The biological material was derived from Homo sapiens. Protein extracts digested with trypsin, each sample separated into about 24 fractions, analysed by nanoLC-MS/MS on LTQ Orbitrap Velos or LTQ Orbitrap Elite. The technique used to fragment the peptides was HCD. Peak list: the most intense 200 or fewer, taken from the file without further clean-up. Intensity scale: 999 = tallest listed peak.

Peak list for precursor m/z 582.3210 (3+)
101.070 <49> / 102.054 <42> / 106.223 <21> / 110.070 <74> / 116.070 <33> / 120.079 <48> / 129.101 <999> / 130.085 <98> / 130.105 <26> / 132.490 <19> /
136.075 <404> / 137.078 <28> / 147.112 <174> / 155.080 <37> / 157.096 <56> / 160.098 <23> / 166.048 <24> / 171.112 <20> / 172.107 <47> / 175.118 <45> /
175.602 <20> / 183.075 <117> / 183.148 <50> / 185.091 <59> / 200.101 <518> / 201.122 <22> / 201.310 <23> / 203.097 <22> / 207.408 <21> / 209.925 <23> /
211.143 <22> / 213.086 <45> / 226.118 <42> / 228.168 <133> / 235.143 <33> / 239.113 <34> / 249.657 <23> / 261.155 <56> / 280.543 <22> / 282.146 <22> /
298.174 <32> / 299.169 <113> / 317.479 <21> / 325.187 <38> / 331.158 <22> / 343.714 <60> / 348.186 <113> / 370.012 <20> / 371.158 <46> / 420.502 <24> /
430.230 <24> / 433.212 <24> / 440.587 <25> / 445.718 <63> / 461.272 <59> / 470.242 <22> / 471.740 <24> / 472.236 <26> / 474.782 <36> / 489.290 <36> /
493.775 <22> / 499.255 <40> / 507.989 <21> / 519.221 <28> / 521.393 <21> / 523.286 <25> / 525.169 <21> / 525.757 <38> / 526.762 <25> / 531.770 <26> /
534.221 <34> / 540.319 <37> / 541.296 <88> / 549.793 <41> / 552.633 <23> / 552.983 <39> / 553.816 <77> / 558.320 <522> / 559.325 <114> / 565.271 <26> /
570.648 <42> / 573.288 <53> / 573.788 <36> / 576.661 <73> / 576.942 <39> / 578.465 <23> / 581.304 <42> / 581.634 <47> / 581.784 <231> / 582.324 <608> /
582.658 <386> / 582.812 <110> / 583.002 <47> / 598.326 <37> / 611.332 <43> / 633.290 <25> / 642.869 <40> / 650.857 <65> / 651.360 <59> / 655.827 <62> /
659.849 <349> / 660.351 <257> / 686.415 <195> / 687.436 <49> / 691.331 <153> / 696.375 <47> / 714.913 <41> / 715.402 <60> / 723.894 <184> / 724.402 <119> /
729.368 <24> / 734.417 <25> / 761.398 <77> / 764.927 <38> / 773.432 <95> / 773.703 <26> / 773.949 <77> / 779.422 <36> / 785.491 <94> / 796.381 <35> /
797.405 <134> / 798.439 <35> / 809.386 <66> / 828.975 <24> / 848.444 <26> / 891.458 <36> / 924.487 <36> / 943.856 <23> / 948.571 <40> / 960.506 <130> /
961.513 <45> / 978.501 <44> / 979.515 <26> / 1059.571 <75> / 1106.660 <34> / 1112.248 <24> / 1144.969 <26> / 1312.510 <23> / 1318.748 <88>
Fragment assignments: 147.112 y1, 261.155 y2, 348.186 y3, 461.272 y4, 558.320 y5, 686.415 y6, 343.714 y6++, 785.491 y7, 474.782 y8++, 553.816 y10++, 611.332 y11++, 659.849 y12++, 723.894 y13++, 773.432 y14++, 200.101 b2, 299.169 b3, 696.375 b7, 797.405 b8, 129.101 y1-H2O, 130.085 y1-NH3, 331.158 y3-NH3, 540.319 y5-H2O, 541.296 y5-NH3, 650.857 y12-H2O++, 715.402 y13-NH3++, 764.927 y14-NH3++, 183.075 b2-NH3, 282.146 b3-NH3, 471.740 b9-H2O++, 472.236 b9-NH3++, 172.107 a2, 582.324 prec+++, 183.148 PL-CO internal, 185.091 PD-CO internal, 201.122 LS internal, 211.143 PL internal, 213.086 PD internal, 228.168 VK internal, 298.174 PLS internal, 101.070 immonium Q, 136.075 immonium Y, 130.105 y1-H2O M+1, 137.078 immonium Y M+1, 559.325 y5 M+1, 582.658 prec+++ M+1, 651.360 y12-H2O++ M+1, 660.351 y12++ M+1, 724.402 y13++ M+1
Rank 1: AQVKPDGTYVKPLSNK
Match confidence: confident, 99%
Elemental formula: C78H129N21O24
Calculated mass: 1743.9519 Da
Error: -6.2 ppm
Matched intensity: 65%
Bond coverage: 14 of 15
Protein match: Peroxisomal acyl-coenzyme A oxidase 1 (ACOX1, Q15067)
Location: 257-272
Precursor neutral mass: 1743.941 Da